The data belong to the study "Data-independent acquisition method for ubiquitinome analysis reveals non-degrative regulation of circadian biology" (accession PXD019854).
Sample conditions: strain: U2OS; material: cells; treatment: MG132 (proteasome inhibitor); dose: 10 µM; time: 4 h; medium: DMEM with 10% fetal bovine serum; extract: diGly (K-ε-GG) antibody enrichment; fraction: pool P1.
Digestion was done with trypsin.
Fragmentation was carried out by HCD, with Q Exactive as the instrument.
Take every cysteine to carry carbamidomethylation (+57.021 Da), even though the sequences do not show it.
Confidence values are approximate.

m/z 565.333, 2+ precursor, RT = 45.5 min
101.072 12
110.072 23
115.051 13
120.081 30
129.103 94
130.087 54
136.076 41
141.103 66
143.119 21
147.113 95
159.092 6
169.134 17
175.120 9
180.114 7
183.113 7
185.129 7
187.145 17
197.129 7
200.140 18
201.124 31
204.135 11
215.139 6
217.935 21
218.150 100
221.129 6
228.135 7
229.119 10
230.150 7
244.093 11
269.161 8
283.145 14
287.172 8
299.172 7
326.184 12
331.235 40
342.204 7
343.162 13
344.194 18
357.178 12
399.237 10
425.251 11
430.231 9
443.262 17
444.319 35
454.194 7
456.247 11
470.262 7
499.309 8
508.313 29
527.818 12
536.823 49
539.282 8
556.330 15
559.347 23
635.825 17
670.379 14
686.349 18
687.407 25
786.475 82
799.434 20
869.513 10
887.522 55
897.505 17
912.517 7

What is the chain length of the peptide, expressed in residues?
9 residues.

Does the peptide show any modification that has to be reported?
Yes, as follows: a diglycine remnant of ubiquitin on K1.

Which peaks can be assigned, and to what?
mz,ion
218.150,y2
147.113,y1
129.103,y1-H2O
786.475,y7
887.522,y8
130.087,y1-NH3
331.235,y3
444.319,y4
201.124,y2-NH3
687.407,y6
559.347,y5
799.434,b6
344.194,b2
200.140,y2-H2O
686.349,b5
443.262,b3
556.330,parent-H2O 2+
670.379,y6-NH3
343.162,int. VQD
101.072,Q immonium
357.178,int. QDL
326.184,b2-H2O
244.093,int. QD
425.251,b3-H2O
456.247,int. VQDL
229.119,int. DL
869.513,y8-H2O
912.517,b7
470.262,int. QDLL
228.135,int. VQ
342.204,int. DLL
185.129,int. LA

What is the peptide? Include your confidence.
{"K(+114.04)TVQDLLAK": "confident, 99%"}

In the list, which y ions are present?
y1, y2, y3, y4, y5, y6, y7 and y8.

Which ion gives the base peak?
The identity of the m/z 218.150 peak is y2: the last 2 residues (AK), charge 1+.

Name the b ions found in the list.
b2, b3, b5, b6 and b7.